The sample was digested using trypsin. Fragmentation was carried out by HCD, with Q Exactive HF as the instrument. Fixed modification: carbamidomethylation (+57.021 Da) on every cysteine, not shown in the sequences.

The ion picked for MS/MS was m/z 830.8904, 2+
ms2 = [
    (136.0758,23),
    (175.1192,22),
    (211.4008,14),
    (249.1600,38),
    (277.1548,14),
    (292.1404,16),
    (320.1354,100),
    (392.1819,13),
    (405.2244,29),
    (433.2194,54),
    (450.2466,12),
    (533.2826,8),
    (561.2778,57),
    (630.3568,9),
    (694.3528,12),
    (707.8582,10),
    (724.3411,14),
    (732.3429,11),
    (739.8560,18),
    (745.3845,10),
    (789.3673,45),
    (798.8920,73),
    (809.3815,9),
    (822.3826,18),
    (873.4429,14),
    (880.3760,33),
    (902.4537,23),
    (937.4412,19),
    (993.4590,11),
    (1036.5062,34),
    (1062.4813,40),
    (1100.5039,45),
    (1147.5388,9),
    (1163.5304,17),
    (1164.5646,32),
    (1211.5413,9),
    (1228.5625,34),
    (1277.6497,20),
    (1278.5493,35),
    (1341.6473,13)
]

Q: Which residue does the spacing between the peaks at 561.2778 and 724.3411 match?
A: The interval measures 163.0633 and matches tyrosine (Y), residue mass 163.0633.

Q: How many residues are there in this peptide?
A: A total of 14 residues.

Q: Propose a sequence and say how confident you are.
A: (pyro)-QAHLQYQDM(ox)TSAIR
Estimated confidence: 0.99

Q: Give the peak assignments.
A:
136.0758,immonium Y
175.1192,y1
292.1404,a3
320.1354,b3
405.2244,a4
433.2194,b4
450.2466,int AHLQ
533.2826,a5
561.2778,b5
630.3568,y6-CH4SO
694.3528,y6
707.8582,y12-CH4SO(2+)
724.3411,b6
739.8560,y12(2+)
745.3845,y7-CH4SO
798.8920,parent-CH4SO(2+)
809.3815,y7
822.3826,parent-NH3(2+)
873.4429,y8-CH4SO
937.4412,y8
1036.5062,y9-CH4SO
1100.5039,y9
1164.5646,y10-CH4SO
1211.5413,y10-NH3
1228.5625,y10
1277.6497,y11-CH4SO
1341.6473,y11

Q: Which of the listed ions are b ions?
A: b3, b4, b5 and b6.

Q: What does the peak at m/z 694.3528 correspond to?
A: The ion at m/z 694.3528 is y6, corresponding to the last 6 residues (MTSAIR), charge 1+.